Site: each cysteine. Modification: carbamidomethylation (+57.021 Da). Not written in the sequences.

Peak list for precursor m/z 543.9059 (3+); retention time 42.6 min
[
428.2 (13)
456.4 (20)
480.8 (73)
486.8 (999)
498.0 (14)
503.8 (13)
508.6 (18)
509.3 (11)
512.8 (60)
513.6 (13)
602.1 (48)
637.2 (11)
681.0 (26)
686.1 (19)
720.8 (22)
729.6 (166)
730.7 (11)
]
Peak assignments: 602.1 y10^2; 681.0 y12^2 +SA; 729.6 y13^2 +P; 486.8 y13^3
Top hit: GDPSAWSWGAEAH[Oxidation]SR - doubtful; else GDPSAWSW[Oxidation]GAEAHSR - doubtful
Observed mass: 1628.696 Da

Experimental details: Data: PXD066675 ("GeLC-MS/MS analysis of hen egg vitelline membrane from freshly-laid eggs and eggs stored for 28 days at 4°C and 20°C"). Sample origin: Gallus gallus. Sample details: strain: Lohmann Tradition laying hens; material: egg vitelline membrane; time: 28 days storage; treatment: storage at 20 °C. The proteins were cleaved with trypsin. Run on LTQ Orbitrap Velos. Fragments were measured at unit resolution, so match them within 0.5 m/z.